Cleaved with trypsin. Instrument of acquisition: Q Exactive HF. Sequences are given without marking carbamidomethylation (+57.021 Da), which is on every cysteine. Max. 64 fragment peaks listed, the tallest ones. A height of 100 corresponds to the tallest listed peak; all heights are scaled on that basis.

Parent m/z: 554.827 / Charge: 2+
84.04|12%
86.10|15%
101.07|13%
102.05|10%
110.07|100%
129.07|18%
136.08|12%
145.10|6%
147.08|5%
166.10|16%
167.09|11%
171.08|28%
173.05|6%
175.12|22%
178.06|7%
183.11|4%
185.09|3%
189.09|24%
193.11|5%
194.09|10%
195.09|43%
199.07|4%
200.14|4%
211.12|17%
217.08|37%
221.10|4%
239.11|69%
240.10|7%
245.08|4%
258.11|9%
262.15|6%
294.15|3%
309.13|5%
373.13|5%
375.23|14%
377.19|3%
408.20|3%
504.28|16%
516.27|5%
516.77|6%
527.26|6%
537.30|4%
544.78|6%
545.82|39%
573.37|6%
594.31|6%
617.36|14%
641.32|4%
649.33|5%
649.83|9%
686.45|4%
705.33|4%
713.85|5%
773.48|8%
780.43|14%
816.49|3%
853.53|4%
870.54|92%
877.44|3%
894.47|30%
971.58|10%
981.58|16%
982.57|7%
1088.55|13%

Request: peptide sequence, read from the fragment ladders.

The precursor, m/z 554.827 with charge state 2+, has neutral mass 1107.639 Da.

Beginning at water plus a proton (19.018), read the y ions from the C-terminus:
y1 175.12: +156.10 = R
y 573.37: +398.25 = residues left unassigned
y 686.45: +113.08 = L/I
y 773.48: +87.03 = S
y 870.54: +97.06 = P
y 971.58: +101.04 = T
Last y ion to MH+: 137.07 = H

Reading, N- to C-terminus: HTPSL[398.25]R (unresolved stretches are given as masses). L = Leu or Ile.

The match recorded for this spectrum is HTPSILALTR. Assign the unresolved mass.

The gap of 398.25 is LALT, calculated 398.253.
Calculated mass 1107.640 Da; observed 1107.639 Da.

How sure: 99%
Fragment annotation: 86.10 Imm-L/I | 110.07 Imm-H | 175.12 y1 | 185.09 internal-PS | 211.12 a2 | 221.10 b2-H2O | 239.11 b2 | 545.82 precursor-H2O++ | 573.37 y5 | 686.45 y6 | 773.48 y7 | 870.54 y8 | 971.58 y9